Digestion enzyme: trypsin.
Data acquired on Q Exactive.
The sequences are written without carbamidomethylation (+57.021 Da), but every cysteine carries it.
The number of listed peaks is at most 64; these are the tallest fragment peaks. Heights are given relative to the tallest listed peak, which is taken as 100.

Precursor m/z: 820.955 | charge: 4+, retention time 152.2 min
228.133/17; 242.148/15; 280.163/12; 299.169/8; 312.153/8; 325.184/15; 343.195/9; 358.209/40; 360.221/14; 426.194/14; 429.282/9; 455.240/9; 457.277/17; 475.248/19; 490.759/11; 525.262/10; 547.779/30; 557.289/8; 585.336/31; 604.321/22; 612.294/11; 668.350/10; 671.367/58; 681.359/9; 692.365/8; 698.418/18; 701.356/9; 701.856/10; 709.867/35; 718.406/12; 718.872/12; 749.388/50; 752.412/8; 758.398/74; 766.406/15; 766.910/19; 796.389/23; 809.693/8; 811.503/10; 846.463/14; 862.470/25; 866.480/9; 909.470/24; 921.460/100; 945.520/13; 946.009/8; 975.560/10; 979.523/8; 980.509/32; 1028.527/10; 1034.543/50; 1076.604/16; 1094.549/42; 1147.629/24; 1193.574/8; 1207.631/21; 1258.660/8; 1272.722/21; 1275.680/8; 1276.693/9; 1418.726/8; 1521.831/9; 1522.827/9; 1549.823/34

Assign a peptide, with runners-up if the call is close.
* DPINRAEIANLQTIPLFVQLLYSPVDNVK, probability 99%

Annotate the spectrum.
360.221 is y3 | 475.248 is y4 | 671.367 is y6 | 758.398 is y7 | 921.460 is y8 | 1034.543 is y9 | 1147.629 is y10 | 1275.680 is y11 | 1521.831 is y13 | 866.480 is y15 2+ | 796.389 is b7 | 909.470 is b8 | 455.240 is b8 2+ | 980.509 is b9 | 490.759 is b9 2+ | 1094.549 is b10 | 547.779 is b10 2+ | 1207.631 is b11 | 604.321 is b11 2+ | 668.350 is b12 2+ | 718.872 is b13 2+ | 1549.823 is b14 | 343.195 is y3-NH3 | 557.289 is y5-NH3 | 1258.660 is y11-NH3 | 752.412 is y13-H2O 2+ | 1418.726 is b13-H2O | 709.867 is b13-H2O 2+ | 766.406 is b14-H2O 2+ | 228.133 is internal-IN | 242.148 is internal-LQ | 299.169 is internal-IAN | 312.153 is internal-PVD | 325.184 is internal-PIN | 358.209 is internal-PLF | 426.194 is internal-PVDN | 457.277 is internal-PLFV | 525.262 is internal-PVDNV | 585.336 is internal-PLFVQ | 681.359 is internal-PINRAE | 698.418 is internal-PLFVQL | 766.910 is b14-H2O 2+ iso1 | 1276.693 is y11 iso1 | 1522.827 is y13 iso1

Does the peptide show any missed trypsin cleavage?
It contains 1, located after R5.

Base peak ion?
The annotation at m/z 921.460 is y8, which stands for the last 8 residues (YSPVDNVK), charge 1+.